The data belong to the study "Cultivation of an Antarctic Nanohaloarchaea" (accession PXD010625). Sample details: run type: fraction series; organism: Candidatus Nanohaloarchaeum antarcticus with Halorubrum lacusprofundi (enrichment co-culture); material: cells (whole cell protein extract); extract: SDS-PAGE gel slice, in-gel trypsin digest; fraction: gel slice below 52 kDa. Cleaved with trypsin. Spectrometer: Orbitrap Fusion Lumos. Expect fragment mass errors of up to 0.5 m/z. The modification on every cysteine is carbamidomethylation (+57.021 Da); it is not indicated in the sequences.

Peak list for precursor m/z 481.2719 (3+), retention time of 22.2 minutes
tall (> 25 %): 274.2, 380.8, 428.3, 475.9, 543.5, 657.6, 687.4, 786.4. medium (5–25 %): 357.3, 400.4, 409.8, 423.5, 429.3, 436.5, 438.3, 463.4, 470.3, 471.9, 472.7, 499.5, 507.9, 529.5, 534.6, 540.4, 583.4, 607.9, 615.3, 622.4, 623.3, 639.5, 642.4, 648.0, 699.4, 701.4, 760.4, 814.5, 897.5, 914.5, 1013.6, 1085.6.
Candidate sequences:
* KGDKVQSGVDAPIK 0.99
Modified residues: none; Formula: C62H108N18O21; Theoretical neutral mass: 1440.7936 Da; Precursor mass error: +0.2 ppm; Matched intensity: 31%; Bond coverage: 8 of 13; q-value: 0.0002; Measured neutral mass: 1440.794 Da; Order not fixed by the main ion series: G2-K4, V9-D10, P12-K14
Ion assignments: 357.3: y3, 428.3: y4, 642.4: y6, 699.4: y7, 786.4: y8, 914.5: y9, 1013.6: y10, 657.6: y13(2+), 507.9: b10(2+), 1085.6: b11, 897.5: y9-17, 543.5: b11(2+) or y5